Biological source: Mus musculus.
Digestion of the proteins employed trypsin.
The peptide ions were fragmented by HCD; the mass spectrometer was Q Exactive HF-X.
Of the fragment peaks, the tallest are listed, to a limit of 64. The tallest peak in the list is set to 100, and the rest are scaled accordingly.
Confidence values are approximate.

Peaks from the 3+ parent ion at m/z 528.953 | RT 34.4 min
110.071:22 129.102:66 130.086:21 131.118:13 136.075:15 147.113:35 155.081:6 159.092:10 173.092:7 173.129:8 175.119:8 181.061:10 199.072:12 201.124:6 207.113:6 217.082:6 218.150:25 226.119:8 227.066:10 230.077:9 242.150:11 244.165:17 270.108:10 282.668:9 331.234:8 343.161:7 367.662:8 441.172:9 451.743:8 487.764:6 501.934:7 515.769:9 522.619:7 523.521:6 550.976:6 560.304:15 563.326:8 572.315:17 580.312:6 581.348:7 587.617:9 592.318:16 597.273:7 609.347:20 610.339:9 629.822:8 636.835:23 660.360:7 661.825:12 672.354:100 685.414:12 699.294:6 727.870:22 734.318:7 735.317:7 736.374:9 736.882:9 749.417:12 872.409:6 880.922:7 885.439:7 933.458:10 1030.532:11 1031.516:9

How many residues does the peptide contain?
The peptide is 14 residues long.

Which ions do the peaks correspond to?
y1 +R 175.119; y8²⁺ 451.743; y9 +Q 1030.532; y9²⁺ 515.769; y10²⁺ +L 572.315; y11²⁺ +E 636.835; y12²⁺ +A 672.354; b2 +LQ 242.150; y13-NH3²⁺ 727.870

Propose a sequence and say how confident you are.
#1 LQAELQGAVRTNER | confident

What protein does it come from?
E3 ubiquitin-protein ligase BRE1B (Rnf40, Q3U319), residues 356 to 369.

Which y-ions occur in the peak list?
y1, y8, y9, y10, y11 and y12.

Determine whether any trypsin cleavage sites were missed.
It contains 1, located after R10.

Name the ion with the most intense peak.
m/z 672.354: y12²⁺, the last 12 residues (AELQGAVRTNER), charge 2+.